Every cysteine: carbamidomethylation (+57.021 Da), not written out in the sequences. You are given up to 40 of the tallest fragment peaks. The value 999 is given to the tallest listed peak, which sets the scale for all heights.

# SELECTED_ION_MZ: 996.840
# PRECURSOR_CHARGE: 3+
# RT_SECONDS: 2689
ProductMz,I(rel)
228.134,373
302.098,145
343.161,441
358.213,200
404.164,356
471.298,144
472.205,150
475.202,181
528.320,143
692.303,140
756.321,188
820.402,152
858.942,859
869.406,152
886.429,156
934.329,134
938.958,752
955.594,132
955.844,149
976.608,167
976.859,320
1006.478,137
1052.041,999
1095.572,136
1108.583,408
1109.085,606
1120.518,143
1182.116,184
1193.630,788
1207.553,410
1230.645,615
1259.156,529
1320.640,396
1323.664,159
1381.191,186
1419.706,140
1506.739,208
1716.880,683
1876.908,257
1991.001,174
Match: LNDEGPFLILCPLSVLSNWKEEMQR
Chance of being right: 99%
Modified residues: only the fixed ones
Theoretical neutral mass: 2987.4885 Da
Intensity explained: 79%
Cleavages seen: 17 of 24
Source protein: Chromodomain-helicase-DNA-binding protein 1-like (CHD1L, Q86WJ1)
Protein positions: 92-116
Order not shown by the fragments: L1-N2, P12-L13, E21-R25
Peak annotations: 692.30 (y5), 820.40 (y6), 1006.48 (y7), 1120.52 (y8), 1207.55 (y9), 1320.64 (y10), 1419.71 (y11), 1506.74 (y12), 1716.88 (y14), 858.94 (y14^2+), 1876.91 (y15), 938.96 (y15^2+), 1052.04 (y17^2+), 1108.58 (y18^2+), 1182.12 (y19^2+), 1230.65 (y20^2+), 1259.16 (y21^2+), 1381.19 (y23^2+), 228.13 (b2), 343.16 (b3), 472.21 (b4), 886.43 (b8), 756.32 (b7-NH3), 869.41 (b8-NH3), 1095.57 (b10-NH3), 302.10 (internal DEG), 358.21 (internal PFL), 471.30 (internal PFLI), 1109.09 (y18^2+ iso1)

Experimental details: The sample was prepared from Homo sapiens. Sample conditions: strain: HEK293T; material: cells; treatment: MAGED2 wild type bait; genotype: MAGED2 wild type. The protease used was trypsin. Acquired with HCD fragmentation.